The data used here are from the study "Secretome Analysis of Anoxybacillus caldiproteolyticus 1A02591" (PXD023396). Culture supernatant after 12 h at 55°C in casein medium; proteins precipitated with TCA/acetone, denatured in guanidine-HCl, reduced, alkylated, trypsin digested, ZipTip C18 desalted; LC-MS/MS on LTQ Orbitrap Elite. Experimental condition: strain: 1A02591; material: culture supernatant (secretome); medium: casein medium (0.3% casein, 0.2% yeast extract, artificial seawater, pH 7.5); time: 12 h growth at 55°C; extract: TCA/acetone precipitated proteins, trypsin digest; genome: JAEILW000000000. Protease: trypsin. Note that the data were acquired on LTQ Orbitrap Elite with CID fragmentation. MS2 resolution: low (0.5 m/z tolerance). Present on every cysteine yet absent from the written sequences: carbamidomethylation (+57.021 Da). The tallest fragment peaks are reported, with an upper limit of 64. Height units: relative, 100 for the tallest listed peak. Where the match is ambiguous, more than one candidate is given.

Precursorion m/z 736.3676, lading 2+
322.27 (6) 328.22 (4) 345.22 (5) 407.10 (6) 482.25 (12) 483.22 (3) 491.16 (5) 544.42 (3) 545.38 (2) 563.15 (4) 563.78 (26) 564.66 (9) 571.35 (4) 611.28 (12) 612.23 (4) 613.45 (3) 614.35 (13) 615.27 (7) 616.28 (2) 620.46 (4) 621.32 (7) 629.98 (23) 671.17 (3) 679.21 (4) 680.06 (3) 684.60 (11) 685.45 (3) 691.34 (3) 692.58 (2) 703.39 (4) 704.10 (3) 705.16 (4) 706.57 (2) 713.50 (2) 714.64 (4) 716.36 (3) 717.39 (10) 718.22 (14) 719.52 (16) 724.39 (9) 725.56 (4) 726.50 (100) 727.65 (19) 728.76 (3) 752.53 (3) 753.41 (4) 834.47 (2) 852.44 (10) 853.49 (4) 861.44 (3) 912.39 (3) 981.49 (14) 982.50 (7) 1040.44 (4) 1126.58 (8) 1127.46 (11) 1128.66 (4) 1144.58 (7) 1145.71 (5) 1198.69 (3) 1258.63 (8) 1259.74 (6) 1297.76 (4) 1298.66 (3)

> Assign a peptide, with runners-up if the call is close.
NVNYEQIEHAVR, 99%

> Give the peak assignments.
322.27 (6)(n/a) 328.22 (4)(n/a) 345.22 (5)(y3+) 407.10 (6)(n/a) 482.25 (12)(y4+) 483.22 (3)(y4+ 13C) 491.16 (5)(b4+) 544.42 (3)(n/a) 545.38 (2)(n/a) 563.15 (4)(n/a) 563.78 (26)(y9-H2O++) 564.66 (9)(n/a) 571.35 (4)(n/a) 611.28 (12)(y5+) 612.23 (4)(y5+ 13C) 613.45 (3)(n/a) 614.35 (13)(n/a) 615.27 (7)(n/a) 616.28 (2)(n/a) 620.46 (4)(n/a) 621.32 (7)(n/a) 629.98 (23)(y10++) 671.17 (3)(n/a) 679.21 (4)(n/a) 680.06 (3)(n/a) 684.60 (11)(n/a) 685.45 (3)(n/a) 691.34 (3)(n/a) 692.58 (2)(n/a) 703.39 (4)(n/a) 704.10 (3)(n/a) 705.16 (4)(n/a) 706.57 (2)(n/a) 713.50 (2)(n/a) 714.64 (4)(n/a) 716.36 (3)(n/a) 717.39 (10)(n/a) 718.22 (14)(n/a) 719.52 (16)(n/a) 724.39 (9)(y6+) 725.56 (4)(y6+ 13C) 726.50 (100)(n/a) 727.65 (19)(n/a) 728.76 (3)(n/a) 752.53 (3)(n/a) 753.41 (4)(n/a) 834.47 (2)(y7-H2O+) 852.44 (10)(y7+) 853.49 (4)(y7+ 13C) 861.44 (3)(b7+) 912.39 (3)(n/a) 981.49 (14)(y8+) 982.50 (7)(y8+ 13C) 1040.44 (4)(n/a) 1126.58 (8)(y9-H2O+) 1127.46 (11)(b9+) 1128.66 (4)(b9+ 13C) 1144.58 (7)(y9+) 1145.71 (5)(y9+ 13C) 1198.69 (3)(n/a) 1258.63 (8)(y10+) 1259.74 (6)(y10+ 13C) 1297.76 (4)(n/a) 1298.66 (3)(n/a)

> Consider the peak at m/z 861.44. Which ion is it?
Ion b7+ is the peak at m/z 861.44: the first 7 residues (NVNYEQI), charge 1+.